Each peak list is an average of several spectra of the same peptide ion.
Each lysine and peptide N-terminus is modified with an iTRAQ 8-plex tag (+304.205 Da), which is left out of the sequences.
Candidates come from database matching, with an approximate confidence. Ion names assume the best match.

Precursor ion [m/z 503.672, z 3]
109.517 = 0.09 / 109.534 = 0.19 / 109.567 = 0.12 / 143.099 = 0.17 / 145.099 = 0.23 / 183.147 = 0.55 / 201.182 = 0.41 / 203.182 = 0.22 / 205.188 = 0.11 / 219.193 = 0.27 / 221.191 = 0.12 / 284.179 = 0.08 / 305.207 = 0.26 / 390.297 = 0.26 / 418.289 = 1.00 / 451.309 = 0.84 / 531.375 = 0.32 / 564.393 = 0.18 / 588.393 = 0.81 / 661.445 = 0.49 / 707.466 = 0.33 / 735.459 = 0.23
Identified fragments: 451.309: y1 +K | 564.393: y2 +I | 661.445: y3 +P | 418.289: b1 +I | 531.375: b2 +L | 588.393: b3 +G | 735.459: b4 +F | 390.297: a1 | 707.466: a4 | 305.207: cleaved tag
Rank 1: ILGFIPIK
P(correct): 99%
Molecular formula: C60[13C]14H125N15[15N]2O15 | Calculated monoisotopic mass: 1507.9951 Da | Cleavages seen: 7 of 7 | Protein: Probable plastid-lipid-associated protein 4, chloroplastic (PAP4, Q9LU85) | Position in protein: 193-200 | Organism: Arabidopsis thaliana | Order not shown by the fragments: none

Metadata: The sample comes from Arabidopsis thaliana. Frag. method: HCD.